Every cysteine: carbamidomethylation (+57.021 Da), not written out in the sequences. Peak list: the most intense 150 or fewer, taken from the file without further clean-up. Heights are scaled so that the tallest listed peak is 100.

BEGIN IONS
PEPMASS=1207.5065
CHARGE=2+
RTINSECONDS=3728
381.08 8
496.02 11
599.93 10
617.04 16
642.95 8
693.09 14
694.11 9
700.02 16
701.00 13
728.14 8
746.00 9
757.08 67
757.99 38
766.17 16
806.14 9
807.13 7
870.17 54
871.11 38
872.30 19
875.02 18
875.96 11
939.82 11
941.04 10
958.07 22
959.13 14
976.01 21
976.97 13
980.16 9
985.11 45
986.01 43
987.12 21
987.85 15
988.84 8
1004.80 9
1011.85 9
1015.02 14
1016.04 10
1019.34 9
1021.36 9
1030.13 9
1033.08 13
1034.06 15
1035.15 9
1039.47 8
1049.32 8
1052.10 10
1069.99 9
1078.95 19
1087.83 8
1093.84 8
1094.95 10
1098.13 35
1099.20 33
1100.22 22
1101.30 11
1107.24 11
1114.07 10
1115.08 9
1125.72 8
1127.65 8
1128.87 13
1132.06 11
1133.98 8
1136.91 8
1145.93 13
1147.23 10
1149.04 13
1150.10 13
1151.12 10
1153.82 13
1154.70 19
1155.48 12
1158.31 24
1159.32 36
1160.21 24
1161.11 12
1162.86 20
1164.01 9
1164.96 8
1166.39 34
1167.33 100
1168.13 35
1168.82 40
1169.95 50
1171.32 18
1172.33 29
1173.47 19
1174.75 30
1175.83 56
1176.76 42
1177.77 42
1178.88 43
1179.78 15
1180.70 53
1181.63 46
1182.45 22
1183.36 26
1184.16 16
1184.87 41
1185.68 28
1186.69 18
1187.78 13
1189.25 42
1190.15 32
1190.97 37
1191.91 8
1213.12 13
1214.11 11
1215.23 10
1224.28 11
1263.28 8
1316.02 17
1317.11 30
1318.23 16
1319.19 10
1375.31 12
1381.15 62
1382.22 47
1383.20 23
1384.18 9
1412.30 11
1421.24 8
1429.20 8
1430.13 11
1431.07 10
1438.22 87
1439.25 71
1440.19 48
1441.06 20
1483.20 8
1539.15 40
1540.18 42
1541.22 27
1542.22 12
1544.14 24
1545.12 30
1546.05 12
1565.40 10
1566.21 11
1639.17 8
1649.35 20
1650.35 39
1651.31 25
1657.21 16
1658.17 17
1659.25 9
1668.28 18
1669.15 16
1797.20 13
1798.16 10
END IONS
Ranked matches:
* WADEDEETGPADLDLGGM(+15.99)DFSK - high, 99%
Modified residues: oxidation on M18 | Chemical formula: C102H148N24O42S | Precursor error: +3.3 ppm | Observed mass: 2412.998 Da | Residues whose order the peaks leave open: W1-A2, E4-D5, P10-A11, F20-K22
Assignments:
* 381.08 = y3
* 496.02 = y4
* 617.04 = b5
* 642.95 = y5
* 700.02 = y6
* 728.14 = b6-18
* 746.00 = b6
* 757.08 = y7
* 757.99 = y7 isotope
* 870.17 = y8
* 871.11 = y8 isotope
* 875.02 = b7
* 875.96 = b7 isotope
* 958.07 = b8-18
* 959.13 = b8-18 isotope
* 976.01 = b8
* 976.97 = b8 isotope
* 985.11 = y9
* 1015.02 = b9-18
* 1016.04 = b9-18 isotope
* 1021.36 = y19^2
* 1033.08 = b9
* 1078.95 = y20^2
* 1098.13 = y10
* 1213.12 = y11
* 1214.11 = y11 isotope
* 1381.15 = y13
* 1382.22 = y13 isotope
* 1421.24 = y14-17
* 1429.20 = b13
* 1438.22 = y14
* 1439.25 = y14 isotope

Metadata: The digest was prepared with trypsin. Fragment ions were generated by CID. MS2 resolution: low (0.5 m/z tolerance).